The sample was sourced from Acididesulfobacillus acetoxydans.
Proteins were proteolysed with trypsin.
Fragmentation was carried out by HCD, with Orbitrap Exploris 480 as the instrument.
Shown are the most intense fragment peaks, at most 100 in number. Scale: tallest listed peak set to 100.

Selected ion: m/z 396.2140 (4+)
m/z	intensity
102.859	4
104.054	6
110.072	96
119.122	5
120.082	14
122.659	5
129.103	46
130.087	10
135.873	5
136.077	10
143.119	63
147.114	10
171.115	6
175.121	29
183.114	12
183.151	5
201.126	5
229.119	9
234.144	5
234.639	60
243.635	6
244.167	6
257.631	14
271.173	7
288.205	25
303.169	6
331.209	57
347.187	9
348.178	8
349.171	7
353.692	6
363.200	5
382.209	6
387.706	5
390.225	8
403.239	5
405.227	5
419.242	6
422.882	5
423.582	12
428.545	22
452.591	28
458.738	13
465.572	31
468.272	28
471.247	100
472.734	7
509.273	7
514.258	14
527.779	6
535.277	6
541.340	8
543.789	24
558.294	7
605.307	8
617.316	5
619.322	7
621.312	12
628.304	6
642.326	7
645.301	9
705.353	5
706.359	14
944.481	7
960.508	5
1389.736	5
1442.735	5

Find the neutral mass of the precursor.
(m/z − 1.00728) × 4 = 1580.827 Da.

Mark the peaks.
471.247  y11³⁺
110.072  Imm-H
143.119  a2
234.639  y4²⁺
331.209  y3
175.121  y1
468.272  y4
428.545  y10³⁺
706.359  y11²⁺
136.077  Imm-Y
642.326  y10²⁺
353.692  y6²⁺
171.115  b2
303.169  y5²⁺
617.316  b10-H2O²⁺
1389.736  b12-H2O

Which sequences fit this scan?
GLKERYETHHGVR (prob. 0.99)

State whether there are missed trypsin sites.
Missed sites: 2, after K3 and R5.

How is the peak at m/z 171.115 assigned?
Peak m/z 171.115 -> b2: the first 2 residues (GL), charge 1+.

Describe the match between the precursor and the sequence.
Calculated m/z 396.2116 implies an error of +6.1 ppm.